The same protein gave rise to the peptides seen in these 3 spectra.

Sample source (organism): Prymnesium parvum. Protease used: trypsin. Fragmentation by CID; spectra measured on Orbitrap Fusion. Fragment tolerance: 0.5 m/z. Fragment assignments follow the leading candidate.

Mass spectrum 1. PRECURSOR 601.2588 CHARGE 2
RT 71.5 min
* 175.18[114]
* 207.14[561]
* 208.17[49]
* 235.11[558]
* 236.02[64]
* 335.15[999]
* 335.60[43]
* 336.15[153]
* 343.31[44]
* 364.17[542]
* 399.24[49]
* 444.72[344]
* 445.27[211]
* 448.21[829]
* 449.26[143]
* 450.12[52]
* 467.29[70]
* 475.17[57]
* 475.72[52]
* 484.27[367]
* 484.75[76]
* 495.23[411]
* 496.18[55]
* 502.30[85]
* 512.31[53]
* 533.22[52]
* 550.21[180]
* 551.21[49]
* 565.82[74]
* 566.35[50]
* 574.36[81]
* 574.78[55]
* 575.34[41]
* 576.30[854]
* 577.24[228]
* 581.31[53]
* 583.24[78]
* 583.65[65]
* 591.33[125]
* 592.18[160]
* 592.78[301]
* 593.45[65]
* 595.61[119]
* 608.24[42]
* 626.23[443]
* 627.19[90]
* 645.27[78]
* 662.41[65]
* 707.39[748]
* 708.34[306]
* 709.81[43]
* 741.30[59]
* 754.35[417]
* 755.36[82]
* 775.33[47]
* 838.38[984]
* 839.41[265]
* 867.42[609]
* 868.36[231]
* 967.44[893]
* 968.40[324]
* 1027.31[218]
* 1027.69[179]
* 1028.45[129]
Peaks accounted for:
  175.18 y1
  335.15 y2
  448.21 y3
  576.30 y4
  707.39 y5
  838.38 y6
  967.44 y7
  484.27 y7 2+
  565.82 y8 2+
  235.11 b2
  364.17 b3
  495.23 b4
  626.23 b5
  754.35 b6
  867.42 b7
  1027.31 b8
  608.24 b5-H2O
  207.14 a2
  467.29 a4
  592.18 p-H2O 2+
  449.26 y3 isotope
  496.18 b4 isotope
  577.24 y4 isotope
  627.19 b5 isotope
  708.34 y5 isotope
  755.36 b6 isotope
  839.41 y6 isotope
  868.36 b7 isotope
  968.40 y7 isotope
Rank 1: AYEMMQLC(cam)R 99%

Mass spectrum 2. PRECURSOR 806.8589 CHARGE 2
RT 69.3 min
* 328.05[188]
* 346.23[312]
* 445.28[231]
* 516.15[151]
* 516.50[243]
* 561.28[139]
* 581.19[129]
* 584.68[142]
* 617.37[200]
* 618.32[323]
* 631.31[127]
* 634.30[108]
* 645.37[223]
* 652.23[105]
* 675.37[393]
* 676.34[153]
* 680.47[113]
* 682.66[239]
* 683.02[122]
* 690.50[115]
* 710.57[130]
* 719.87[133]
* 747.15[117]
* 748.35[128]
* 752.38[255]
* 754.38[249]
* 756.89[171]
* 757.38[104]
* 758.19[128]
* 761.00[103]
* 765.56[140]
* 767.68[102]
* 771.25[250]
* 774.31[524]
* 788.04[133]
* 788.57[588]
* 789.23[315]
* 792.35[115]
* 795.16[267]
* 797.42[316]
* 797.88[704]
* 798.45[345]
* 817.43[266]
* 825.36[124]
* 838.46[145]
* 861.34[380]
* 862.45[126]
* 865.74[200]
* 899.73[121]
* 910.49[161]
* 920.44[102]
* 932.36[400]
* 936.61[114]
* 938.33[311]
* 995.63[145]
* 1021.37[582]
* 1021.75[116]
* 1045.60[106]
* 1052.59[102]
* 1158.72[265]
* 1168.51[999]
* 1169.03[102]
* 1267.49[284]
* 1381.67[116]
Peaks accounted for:
  561.28 y5
  618.32 y6
  675.37 y7
  861.34 y9
  1021.37 y10
  1168.51 y11
  634.30 y12 2+
  445.28 b4
  752.38 b6
  938.33 b8
  1052.59 b10
  1381.67 b13
  920.44 b8-H2O
  910.49 a8
  346.23 y3 or b3
  1267.49 y12 or b12
  797.88 p-H2O 2+
  676.34 y7 isotope
  862.45 y9 isotope
Rank 1: MTIVFC(cam)GEGGSQNGR 99%

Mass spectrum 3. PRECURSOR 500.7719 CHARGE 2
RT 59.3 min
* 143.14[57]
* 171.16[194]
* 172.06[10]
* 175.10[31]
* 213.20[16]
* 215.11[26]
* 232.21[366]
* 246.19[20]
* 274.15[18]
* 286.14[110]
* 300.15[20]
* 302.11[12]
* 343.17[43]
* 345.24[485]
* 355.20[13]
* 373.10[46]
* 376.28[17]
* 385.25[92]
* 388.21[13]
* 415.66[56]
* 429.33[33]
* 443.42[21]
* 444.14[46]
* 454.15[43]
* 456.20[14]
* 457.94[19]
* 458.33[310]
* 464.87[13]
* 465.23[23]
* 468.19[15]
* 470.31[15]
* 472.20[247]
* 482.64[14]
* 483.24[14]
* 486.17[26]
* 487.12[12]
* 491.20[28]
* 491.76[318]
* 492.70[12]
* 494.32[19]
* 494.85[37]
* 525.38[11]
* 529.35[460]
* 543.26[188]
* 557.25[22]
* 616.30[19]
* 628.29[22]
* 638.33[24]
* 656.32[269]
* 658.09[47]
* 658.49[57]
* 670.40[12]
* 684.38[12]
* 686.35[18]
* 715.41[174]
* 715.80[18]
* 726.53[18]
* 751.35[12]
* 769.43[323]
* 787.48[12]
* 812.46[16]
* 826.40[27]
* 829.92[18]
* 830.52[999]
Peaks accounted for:
  175.10 y1
  232.21 y2
  345.24 y3
  458.33 y4
  529.35 y5
  658.49 y6
  715.41 y7
  830.52 y8
  415.66 y8 2+
  465.23 y9 2+
  171.16 b2
  286.14 b3
  343.17 b4
  472.20 b5
  543.26 b6
  656.32 b7
  769.43 b8
  826.40 b9
  215.11 y2-NH3
  454.15 b5-H2O
  638.33 b7-H2O
  143.14 a2
  491.76 p-H2O 2+
Rank 1: AVDGEAILGR 99%

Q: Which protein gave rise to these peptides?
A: Transketolase-like pyrimidine-binding domain-containing protein (AB1Y20_007829, A0AB34ISY3).

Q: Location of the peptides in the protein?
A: AYEMMQLCR (103-111), MTIVFCGEGGSQNGR (238-252), AVDGEAILGR (432-441).

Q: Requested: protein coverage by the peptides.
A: Sequence coverage is 4% (34 of 799 residues).